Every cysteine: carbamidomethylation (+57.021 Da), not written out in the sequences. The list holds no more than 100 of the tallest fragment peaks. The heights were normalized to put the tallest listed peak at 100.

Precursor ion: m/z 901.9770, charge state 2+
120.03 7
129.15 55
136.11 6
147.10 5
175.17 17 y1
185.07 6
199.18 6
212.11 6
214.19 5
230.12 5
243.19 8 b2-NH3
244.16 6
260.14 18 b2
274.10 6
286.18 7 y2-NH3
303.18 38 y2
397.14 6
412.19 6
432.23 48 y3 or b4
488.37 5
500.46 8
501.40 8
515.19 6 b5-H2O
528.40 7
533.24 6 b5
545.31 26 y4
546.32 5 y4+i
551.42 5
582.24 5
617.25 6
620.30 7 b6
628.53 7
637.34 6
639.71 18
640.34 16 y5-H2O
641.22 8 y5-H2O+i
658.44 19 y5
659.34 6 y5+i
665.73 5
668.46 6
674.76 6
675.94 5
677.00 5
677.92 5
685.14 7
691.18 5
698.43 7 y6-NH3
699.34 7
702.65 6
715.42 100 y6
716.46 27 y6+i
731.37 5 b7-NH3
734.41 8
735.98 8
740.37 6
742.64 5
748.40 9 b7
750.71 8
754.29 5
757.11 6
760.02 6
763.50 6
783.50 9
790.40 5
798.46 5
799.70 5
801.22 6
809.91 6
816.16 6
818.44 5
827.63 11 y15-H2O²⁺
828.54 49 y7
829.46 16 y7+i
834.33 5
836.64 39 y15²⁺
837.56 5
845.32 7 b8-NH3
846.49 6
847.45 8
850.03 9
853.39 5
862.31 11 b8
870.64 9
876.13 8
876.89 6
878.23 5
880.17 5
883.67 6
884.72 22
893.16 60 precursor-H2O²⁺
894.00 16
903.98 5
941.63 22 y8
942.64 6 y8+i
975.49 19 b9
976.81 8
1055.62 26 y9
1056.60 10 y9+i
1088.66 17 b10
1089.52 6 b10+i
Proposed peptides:
- MKGDTSQNLIGLLEQR | secure
PTMs: none
Chemical formula: C75H131N23O26S
Error: +2.1 ppm
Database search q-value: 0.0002

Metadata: Species listed for the study: Rhizobium sp. Leaf68 and Sphingomonas sp. Leaf257. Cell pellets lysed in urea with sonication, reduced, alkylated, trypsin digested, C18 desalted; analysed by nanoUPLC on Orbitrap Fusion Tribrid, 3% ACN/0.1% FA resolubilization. enzyme=trypsin. The peptide ions were fragmented by HCD; the mass spectrometer was Orbitrap Fusion. Expect fragment mass errors of up to 0.5 m/z.